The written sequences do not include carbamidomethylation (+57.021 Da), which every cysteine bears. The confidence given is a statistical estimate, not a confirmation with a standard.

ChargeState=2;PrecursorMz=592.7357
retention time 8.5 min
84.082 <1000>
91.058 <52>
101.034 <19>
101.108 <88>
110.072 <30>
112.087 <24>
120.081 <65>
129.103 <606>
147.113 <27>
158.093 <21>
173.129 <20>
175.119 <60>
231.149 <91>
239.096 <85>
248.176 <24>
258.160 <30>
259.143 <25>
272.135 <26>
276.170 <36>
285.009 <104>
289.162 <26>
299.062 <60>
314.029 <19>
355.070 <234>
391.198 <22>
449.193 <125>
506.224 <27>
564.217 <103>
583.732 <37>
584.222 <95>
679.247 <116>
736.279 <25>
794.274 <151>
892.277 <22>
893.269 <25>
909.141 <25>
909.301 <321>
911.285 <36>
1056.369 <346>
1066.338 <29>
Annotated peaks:
175.12	y1 +R
289.16	y2 +N
449.19	y3 +C
564.22	y4 +D
679.25	y5 +D
794.27	y6 +D
909.30	y7 +D
1056.37	y8 +F
276.17	b2 +KF
391.20	b3 +D
506.22	b4 +D
736.28	b6 +DD
158.09	y1-NH3
272.14	y2-NH3
892.28	y7-NH3
258.16	b2-H2O
259.14	b2-NH3
101.11	a1
248.18	a2
583.73	prec-H2O++
584.22	prec-NH3++
84.08	imm(K-NH3)
112.09	imm(R-NH3)
120.08	imm(F)
Proposed peptide: KFDDDDCNR [99%]
Mods: only the fixed ones
Monoisotopic mass: 1183.4564 Da
Explained intensity: 66%
Backbone bonds with an ion: 8 of 8
Neutral mass: 1183.457 Da
Residues whose order the peaks leave open: none

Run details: Proteins were subjected to digestion with trypsin. Fragmentation mode: HCD.